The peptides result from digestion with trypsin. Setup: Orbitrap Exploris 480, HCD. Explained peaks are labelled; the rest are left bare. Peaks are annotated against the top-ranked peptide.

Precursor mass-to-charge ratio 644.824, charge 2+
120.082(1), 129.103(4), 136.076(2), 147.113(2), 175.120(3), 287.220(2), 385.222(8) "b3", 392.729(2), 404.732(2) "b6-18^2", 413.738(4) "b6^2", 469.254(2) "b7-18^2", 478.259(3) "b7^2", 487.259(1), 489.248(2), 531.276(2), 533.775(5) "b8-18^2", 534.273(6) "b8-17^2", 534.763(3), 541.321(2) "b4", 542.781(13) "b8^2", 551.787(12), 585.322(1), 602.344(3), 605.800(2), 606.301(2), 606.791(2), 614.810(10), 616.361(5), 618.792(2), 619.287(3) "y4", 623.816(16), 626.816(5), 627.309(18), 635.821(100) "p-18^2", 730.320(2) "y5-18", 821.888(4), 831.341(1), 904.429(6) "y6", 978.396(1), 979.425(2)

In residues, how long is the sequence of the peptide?
9 residues in total.

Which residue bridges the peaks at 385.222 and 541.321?
The step is 156.099; arginine (R) has residue mass 156.101 and matches it.

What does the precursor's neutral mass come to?
1287.633 Da, i.e. (m/z − 1.00728) × 2.

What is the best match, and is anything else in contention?
RLDREREEW
Posterior probability: 98%

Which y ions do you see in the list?
y4 and y6.

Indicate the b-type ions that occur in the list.
b3, b4, b6, b7 and b8.

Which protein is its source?
AbrB/MazE/SpoVT family DNA-binding domain-containing protein (GFC01_06555, A0A6N7IPU2, Desulfofundulus thermobenzoicus), residues 75 to 83.

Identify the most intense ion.
m/z 635.821 is p-18^2: the whole peptide after loss of water.